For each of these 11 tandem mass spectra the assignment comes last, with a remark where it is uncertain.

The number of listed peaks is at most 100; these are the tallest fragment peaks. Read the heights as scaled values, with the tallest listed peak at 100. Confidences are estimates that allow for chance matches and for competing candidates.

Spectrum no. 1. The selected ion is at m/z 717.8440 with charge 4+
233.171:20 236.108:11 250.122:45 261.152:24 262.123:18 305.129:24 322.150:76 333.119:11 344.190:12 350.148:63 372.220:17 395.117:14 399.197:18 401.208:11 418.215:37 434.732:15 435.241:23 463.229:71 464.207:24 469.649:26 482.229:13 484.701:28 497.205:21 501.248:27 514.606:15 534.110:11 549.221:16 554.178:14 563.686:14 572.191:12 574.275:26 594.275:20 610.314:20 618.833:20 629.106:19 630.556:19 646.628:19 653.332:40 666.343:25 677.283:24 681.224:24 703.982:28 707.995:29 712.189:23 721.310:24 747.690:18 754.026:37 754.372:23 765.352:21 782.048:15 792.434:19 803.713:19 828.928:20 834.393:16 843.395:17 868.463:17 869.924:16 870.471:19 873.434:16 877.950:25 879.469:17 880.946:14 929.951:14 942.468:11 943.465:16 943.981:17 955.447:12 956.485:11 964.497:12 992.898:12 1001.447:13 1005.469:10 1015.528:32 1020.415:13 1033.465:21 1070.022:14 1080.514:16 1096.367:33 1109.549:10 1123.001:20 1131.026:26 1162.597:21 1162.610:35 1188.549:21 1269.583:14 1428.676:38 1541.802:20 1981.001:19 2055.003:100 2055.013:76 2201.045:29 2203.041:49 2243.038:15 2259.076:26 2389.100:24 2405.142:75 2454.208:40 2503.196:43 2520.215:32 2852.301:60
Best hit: WYLFGM(ox)GNEVDVHAAFFHGQALTNK (fairly high, 90%)
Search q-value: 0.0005
Protein's organism: Homo sapiens
Matched peaks: y2 261.152 | a2 322.150 | y3-H2O 344.190 | b2 350.148 | y8²⁺ 434.732 | a3 435.241 | b3 463.229 | y23⁴⁺ 630.556 | y8 868.463 | y16²⁺ 877.950 | y17²⁺ 942.468 | y9 1015.528 | y10 1162.597 | b21-H2O²⁺ 1188.549 | y19 2055.003 | y21 2259.076 | y22-NH3 2389.100

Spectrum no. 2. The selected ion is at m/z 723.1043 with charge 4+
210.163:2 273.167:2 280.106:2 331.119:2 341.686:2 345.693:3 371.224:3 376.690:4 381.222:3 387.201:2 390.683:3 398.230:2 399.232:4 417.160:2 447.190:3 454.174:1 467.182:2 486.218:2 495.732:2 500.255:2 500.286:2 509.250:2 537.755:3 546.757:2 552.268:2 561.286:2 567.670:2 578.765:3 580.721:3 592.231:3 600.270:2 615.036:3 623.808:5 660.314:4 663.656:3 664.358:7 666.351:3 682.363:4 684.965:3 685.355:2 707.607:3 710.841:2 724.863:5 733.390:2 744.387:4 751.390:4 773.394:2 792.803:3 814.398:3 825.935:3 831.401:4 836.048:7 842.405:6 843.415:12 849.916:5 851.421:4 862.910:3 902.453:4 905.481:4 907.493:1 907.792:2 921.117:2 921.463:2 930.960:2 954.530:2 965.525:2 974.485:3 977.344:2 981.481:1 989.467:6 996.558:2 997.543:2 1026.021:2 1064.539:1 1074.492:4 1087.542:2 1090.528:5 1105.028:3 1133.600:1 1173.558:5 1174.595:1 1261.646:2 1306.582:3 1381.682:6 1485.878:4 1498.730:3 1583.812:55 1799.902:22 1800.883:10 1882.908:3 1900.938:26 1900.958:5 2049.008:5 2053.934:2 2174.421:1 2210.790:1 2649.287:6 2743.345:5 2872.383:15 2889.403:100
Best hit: ELRPWC(cam)FTTDPNKRWELC(cam)DIPR (high, 99%)
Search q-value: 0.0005
Protein's organism: Homo sapiens
Matched peaks: b5²⁺ 341.686 | b3-H2O 381.222 | y6²⁺ 387.201 | b3 399.232 | y4 500.286 | RPWC(cam) internal 600.270 | y5 660.314 | b5-H2O 664.358 | b5 682.363 | y6 773.394 | b13-H2O²⁺ 814.398 | b6 842.405 | y13²⁺ 849.916 | y7 902.453 | b7 989.467 | b8 1090.528 | b9-H2O 1173.558 | b10 1306.582 | y12 1583.812 | y14 1799.902 | y15-H2O 1882.908 | y15 1900.938 | y21-NH3 2743.345 | p 2889.403

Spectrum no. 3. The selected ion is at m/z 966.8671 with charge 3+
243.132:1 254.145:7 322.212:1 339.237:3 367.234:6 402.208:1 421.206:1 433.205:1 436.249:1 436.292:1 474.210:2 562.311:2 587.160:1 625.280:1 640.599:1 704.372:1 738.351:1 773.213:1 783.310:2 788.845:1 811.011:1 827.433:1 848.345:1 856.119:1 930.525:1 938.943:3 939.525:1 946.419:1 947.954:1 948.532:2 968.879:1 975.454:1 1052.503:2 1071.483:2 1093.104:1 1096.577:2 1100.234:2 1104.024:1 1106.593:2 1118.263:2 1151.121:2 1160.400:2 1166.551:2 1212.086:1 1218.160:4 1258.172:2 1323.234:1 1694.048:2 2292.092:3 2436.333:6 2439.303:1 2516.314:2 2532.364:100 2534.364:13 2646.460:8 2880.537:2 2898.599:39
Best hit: GPVLPPESFVVLHRPNQDQILTNLSK (low, 60%) / anything else (low, 40%)
Matched peaks: b3 254.145 | a4 339.237 | b4 367.234 | y5 562.311 | y19-NH3²⁺ 1096.577 | y21²⁺ 1218.160 | y22-NH3²⁺ 1258.172 | y23²⁺ 1323.234 | y22 2532.364 | b23-H2O 2534.364 | p 2898.599

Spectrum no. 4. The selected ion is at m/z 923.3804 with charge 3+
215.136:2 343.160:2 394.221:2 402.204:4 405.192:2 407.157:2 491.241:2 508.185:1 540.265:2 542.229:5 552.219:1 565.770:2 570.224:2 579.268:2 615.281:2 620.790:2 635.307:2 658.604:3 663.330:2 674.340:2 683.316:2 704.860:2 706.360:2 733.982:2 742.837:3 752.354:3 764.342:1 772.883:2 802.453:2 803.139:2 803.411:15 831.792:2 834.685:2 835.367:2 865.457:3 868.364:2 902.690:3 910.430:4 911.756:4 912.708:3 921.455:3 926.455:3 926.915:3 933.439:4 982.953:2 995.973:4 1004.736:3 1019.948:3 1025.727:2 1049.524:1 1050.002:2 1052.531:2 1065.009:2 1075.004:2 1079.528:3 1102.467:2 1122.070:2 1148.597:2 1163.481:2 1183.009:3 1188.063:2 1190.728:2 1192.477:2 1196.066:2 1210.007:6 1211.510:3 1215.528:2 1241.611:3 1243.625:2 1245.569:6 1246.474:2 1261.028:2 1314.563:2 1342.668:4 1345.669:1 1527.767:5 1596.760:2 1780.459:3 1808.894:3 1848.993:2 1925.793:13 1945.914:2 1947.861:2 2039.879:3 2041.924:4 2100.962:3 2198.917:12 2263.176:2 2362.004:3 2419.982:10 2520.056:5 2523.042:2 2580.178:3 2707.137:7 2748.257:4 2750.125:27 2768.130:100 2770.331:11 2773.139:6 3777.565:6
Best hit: M(ox)TTGYC(cam)IEC(cam)DFEENHLC(cam)GFVNR (fairly high, 90%)
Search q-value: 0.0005
Protein's organism: Homo sapiens
Matched peaks: b4-CH4SO 343.160 | b4 407.157 | a5 542.229 | b5-H2O 552.219 | b5 570.224 | y6 752.354 | y16²⁺ 1019.948 | y19²⁺ 1210.007 | y10 1245.569 | y15 1925.793 | y17 2198.917 | y18 2362.004 | y20 2520.056 | p 2768.130

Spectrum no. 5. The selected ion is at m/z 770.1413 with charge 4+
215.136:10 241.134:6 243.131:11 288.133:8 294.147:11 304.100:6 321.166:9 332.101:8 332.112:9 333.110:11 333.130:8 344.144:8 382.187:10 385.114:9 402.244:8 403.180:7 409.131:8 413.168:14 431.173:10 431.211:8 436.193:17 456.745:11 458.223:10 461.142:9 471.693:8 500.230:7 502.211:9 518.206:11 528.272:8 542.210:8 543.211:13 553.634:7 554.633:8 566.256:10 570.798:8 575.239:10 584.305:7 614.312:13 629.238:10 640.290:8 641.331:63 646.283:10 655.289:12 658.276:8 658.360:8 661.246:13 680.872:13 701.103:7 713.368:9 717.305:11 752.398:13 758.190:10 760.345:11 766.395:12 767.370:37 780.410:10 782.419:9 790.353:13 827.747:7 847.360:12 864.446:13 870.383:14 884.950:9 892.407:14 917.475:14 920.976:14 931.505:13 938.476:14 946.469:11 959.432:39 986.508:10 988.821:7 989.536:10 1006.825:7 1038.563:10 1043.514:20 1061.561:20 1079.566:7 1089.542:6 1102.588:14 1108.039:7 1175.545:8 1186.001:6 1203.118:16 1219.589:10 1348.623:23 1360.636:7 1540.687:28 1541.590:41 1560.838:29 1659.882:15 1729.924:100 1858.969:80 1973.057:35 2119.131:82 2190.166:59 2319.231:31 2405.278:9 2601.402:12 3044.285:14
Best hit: LESEDVSQAFLEAVAEEKPHVKPYFSK (fairly high, 90%)
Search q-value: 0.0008
Protein's organism: Homo sapiens
Matched peaks: a2 215.136 | b2 243.131 | y5²⁺ 321.166 | EDV internal 344.144 | AEEK internal 458.223 | y14³⁺ 553.634 | y5 641.331 | b6-H2O 655.289 | y6-NH3 752.398 | b7 760.345 | y13²⁺ 780.410 | b8-H2O 870.383 | y16-H2O²⁺ 920.976 | b9 959.432 | y26³⁺ 988.821 | y9 1102.588 | y21²⁺ 1203.118 | b11 1219.589 | b12 1348.623 | y15 1729.924 | y16 1858.969 | y18 2119.131 | y19 2190.166 | y21 2405.278

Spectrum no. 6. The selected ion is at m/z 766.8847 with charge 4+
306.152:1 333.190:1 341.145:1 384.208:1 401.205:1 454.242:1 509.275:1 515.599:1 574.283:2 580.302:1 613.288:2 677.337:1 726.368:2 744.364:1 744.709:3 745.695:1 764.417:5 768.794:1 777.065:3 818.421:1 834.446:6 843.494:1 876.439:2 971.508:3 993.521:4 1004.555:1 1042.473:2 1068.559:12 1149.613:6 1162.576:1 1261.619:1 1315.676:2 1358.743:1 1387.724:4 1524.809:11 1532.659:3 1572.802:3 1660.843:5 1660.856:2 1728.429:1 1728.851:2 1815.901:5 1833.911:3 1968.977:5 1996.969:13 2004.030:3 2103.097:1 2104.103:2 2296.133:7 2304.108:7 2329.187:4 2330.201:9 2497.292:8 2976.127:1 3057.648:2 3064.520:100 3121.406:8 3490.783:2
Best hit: RAPEQRPPAGPASAWSSSYPHAPYLGSAR (fairly high, 90%)
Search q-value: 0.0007
Protein's organism: Homo sapiens
Matched peaks: y3 333.190 | b4 454.242 | b21³⁺ 744.364 | b7-NH3 818.421 | y8 834.446 | y9 971.508 | y10 1068.559 | b13 1315.676 | b15 1572.802 | b17-H2O 1728.851 | b18-H2O 1815.901 | b18 1833.911 | a19 1968.977 | b19 1996.969 | p 3064.520

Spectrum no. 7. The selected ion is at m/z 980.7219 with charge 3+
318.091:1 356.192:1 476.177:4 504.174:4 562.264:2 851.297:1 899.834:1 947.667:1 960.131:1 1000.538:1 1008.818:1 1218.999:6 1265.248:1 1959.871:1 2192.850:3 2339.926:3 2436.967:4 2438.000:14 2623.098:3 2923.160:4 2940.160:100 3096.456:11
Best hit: DSDWPFC(cam)SDEDWNYKC(cam)PSGC(cam)RMK (low, 60%) / anything else (low, 40%)
Matched peaks: b3 318.091 | a4 476.177 | b4 504.174 | y9²⁺ 562.264 | y19²⁺ 1218.999 | y17 2192.850 | y18 2339.926 | y19 2436.967 | y20 2623.098 | p 2940.160

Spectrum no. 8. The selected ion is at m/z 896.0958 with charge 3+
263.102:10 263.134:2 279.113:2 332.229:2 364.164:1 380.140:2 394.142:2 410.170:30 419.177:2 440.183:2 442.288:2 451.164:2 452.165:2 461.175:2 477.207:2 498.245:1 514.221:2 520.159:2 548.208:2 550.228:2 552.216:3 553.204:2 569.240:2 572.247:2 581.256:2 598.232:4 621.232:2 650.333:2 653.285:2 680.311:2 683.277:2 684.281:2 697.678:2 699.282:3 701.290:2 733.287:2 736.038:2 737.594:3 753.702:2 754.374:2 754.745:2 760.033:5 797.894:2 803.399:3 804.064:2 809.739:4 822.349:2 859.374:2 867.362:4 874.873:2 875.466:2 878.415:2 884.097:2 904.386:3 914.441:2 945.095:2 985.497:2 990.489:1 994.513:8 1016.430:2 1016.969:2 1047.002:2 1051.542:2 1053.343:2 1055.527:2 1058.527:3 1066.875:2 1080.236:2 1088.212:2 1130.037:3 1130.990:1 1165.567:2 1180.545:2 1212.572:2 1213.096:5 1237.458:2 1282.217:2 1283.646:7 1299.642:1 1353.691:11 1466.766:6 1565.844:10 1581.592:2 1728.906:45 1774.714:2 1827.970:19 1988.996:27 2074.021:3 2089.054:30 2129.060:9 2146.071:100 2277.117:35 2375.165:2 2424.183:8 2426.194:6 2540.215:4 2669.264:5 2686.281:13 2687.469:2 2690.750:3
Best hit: FDFMGTC(cam)VYVLAQTC(cam)GTRPGLHR (fairly high, 90%)
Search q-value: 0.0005
Protein's organism: Homo sapiens
Matched peaks: b2 263.102 | DFM internal 394.142 | b3 410.170 | DFMG internal 451.164 | b5 598.232 | b6 699.282 | y17-H2O²⁺ 985.497 | y17²⁺ 994.513 | y20-H2O²⁺ 1130.037 | y12 1353.691 | y13 1466.766 | y14 1565.844 | y15 1728.906 | y16 1827.970 | y18 2089.054 | y19-NH3 2129.060 | y19 2146.071 | y20 2277.117 | y21 2424.183 | p 2686.281

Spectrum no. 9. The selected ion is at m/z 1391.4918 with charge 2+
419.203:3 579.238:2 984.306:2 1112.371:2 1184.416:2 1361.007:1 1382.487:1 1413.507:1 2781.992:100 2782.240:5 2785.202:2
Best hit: MDAC(cam)C(cam)C(cam)SVGAAWGTEEC(cam)EEC(cam)PM(ox)R (low, 60%) / anything else (low, 40%)
Matched peaks: y3 419.203 | y4 579.238 | b8 984.306 | b10 1112.371 | p-H2O²⁺ 1382.487 | y11 1413.507 | p 2781.992

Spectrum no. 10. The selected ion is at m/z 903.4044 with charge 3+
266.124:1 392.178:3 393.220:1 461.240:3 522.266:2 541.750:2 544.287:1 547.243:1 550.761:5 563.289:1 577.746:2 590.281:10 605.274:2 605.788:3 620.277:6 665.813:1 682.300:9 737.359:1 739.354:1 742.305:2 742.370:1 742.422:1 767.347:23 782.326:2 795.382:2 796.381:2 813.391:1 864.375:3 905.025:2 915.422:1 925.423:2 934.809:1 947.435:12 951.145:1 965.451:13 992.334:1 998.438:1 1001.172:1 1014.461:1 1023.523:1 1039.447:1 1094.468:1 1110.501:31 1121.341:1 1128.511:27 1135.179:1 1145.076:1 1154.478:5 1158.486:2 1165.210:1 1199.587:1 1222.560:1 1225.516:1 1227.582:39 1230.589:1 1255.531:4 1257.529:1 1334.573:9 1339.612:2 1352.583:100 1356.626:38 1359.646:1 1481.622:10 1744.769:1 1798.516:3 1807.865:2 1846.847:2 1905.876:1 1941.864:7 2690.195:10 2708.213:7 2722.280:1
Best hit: HQPQEFPTYVEPTNDEIC(cam)EAFR with an M+1 precursor (fairly high, 90%)
Matched peaks: b2 266.124 | y3 393.220 | PTYV internal 461.240 | y4 522.266 | PTYVE internal 590.281 | b10-NH3²⁺ 605.788 | b5 620.277 | y5 682.300 | a6 739.354 | b6 767.347 | y6 795.382 | y6 iso1 796.381 | b8-H2O 947.435 | b8 965.451 | y8 1039.447 | b9-H2O 1110.501 | b9 1128.511 | a10 1199.587 | b10 1227.582 | y11-NH3 1334.573 | b11-NH3 1339.612 | b11 1356.626

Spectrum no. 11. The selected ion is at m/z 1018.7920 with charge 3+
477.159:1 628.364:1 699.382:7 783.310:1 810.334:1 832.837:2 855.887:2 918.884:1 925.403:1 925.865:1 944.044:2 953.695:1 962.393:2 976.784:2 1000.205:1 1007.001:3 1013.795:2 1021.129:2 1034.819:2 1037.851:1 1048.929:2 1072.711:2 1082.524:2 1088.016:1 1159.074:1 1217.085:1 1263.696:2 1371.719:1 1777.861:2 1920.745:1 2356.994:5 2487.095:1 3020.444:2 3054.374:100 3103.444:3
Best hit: GAMMGC(cam)SNPHPHC(cam)QVWASSFLPDIAQR (low, 60%) / anything else (low, 40%)
Matched peaks: y6 699.382 | b14²⁺ 783.310 | b15²⁺ 832.837 | b16²⁺ 925.865 | y15 1777.861 | p 3054.374

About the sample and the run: The sample is from Homo sapiens. Cleavage enzyme: trypsin. Data acquired on timsTOF Pro. The peak lists were processed by MaxQuant, which moves fragments of known charge to their 1+ m/z.